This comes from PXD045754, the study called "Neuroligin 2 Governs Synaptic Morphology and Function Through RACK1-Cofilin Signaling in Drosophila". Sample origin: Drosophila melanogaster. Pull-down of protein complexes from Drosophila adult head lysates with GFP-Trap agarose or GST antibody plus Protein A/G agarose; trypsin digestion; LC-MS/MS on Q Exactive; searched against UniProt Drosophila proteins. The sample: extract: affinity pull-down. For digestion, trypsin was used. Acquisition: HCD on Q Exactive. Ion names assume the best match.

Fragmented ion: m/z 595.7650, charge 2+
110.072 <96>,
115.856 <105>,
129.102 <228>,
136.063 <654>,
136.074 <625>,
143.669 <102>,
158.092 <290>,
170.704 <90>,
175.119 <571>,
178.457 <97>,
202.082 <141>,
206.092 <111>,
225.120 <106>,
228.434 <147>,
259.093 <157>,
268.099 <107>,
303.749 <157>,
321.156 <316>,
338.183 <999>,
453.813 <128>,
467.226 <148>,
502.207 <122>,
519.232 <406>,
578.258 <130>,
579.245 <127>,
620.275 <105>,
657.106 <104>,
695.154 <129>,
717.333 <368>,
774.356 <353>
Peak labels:
- y1 +R, 175.119
- y4 +PSC[Carbamidomethyl], 519.232
- y5 +T, 620.275
- y6 +P, 717.333
- y7 +G, 774.356
- y1-NH3, 158.092
- y4-NH3, 502.207
Ranking:
1. GSSNAGPTPSC[Carbamidomethyl]R (probable)
Elemental formula: C45H75N17O19S; Bond coverage: 5 of 11; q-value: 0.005; Protein match: Uncharacterized protein DmX (Rbcn-3A, Q24593); Protein positions: 226-237; Species: Drosophila melanogaster